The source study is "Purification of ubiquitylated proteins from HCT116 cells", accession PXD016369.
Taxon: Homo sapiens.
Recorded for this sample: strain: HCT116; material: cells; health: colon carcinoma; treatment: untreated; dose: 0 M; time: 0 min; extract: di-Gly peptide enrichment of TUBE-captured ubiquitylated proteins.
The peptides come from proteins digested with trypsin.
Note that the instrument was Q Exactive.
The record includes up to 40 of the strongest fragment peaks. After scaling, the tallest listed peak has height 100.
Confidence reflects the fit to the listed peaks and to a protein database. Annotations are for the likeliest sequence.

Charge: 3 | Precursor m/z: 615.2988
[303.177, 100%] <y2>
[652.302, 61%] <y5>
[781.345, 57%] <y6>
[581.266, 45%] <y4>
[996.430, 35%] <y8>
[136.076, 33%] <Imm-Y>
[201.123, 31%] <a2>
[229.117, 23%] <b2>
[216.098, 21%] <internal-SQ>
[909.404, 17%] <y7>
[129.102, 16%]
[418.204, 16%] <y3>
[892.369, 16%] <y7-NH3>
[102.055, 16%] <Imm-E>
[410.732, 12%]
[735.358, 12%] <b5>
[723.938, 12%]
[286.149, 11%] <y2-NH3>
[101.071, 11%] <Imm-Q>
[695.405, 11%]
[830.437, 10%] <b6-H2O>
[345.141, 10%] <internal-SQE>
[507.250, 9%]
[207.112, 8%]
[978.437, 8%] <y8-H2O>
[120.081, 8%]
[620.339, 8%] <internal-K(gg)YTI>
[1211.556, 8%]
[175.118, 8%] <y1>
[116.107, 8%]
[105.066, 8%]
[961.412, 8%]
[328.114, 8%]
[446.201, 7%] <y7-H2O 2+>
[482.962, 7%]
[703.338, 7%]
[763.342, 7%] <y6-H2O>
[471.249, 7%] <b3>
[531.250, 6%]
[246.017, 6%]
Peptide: VEK(gg)YTISQEAYDQR - firm
Modifications: a diglycine remnant of ubiquitin on K3
Formula: C79H122N22O29
Matched intensity: 80%
Bond coverage: 11 of 13
Protein match: Tubulin-folding cofactor B (TBCB, Q99426)
Precursor neutral mass: 1842.875 Da
Order not shown by the fragments: V1-E2, Y4-T5